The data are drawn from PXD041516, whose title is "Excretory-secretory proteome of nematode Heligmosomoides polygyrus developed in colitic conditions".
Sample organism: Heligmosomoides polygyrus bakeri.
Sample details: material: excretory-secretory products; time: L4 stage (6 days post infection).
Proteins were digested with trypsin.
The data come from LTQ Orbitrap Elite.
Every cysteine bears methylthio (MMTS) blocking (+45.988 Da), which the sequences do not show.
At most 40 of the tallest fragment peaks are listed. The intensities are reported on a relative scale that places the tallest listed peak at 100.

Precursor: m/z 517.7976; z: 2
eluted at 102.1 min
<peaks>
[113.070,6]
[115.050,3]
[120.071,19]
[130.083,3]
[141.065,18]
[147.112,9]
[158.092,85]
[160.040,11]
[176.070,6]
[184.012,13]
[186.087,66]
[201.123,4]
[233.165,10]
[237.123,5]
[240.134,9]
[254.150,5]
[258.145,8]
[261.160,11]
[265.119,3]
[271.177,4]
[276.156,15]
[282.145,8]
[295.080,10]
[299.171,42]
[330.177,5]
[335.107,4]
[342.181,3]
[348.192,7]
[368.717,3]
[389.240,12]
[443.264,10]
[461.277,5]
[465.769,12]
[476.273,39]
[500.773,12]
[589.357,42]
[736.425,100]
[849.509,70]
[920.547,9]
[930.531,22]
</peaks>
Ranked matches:
#1 NALFLSLEK 99%
Explained intensity: 75%
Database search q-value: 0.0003
Neutral mass: 1033.581 Da
Residues whose order the peaks leave open: none
Annotated peaks: y1 (147.112); y2 (276.156); y3 (389.240); y4 (476.273); y5 (589.357); y6 (736.425); y6++ (368.717); y7 (849.509); y8 (920.547); b2 (186.087); b3 (299.171); y2-H2O (258.145); b3-NH3 (282.145); a2 (158.092); a3 (271.177); internal-LS (201.123); internal-LF-CO (233.165); internal-LF (261.160); internal-FLS (348.192); internal-LFLS (461.277)